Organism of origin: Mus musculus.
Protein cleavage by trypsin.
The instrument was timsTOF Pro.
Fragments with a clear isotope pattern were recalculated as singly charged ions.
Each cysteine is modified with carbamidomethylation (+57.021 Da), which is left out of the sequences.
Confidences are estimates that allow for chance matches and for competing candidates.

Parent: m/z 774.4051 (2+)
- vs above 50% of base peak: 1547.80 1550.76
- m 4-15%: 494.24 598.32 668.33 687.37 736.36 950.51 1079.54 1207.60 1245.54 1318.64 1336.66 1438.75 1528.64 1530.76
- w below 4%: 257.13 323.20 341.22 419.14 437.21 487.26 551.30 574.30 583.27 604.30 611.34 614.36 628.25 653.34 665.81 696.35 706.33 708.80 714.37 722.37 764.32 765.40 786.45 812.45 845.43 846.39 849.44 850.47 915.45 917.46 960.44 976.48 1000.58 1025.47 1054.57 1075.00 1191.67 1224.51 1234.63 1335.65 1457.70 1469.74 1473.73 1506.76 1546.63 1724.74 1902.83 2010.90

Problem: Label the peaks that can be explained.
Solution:
precursor 1547.80
y8 1079.54
y4 494.24
y7 950.51
y10-NH3 1318.64
y10++ 668.33
y6 736.36
b5 598.32
y9 1207.60
b6 812.45
y3 437.21
b8 1054.57
precursor-H2O++ 765.40
b3 341.22
y10 1335.65
y9++ 604.30

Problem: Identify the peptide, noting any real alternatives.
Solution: {"LVQQEK[hydroxyisobutyryl]LEGDFR": 0.90}

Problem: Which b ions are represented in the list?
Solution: b3, b5, b6 and b8.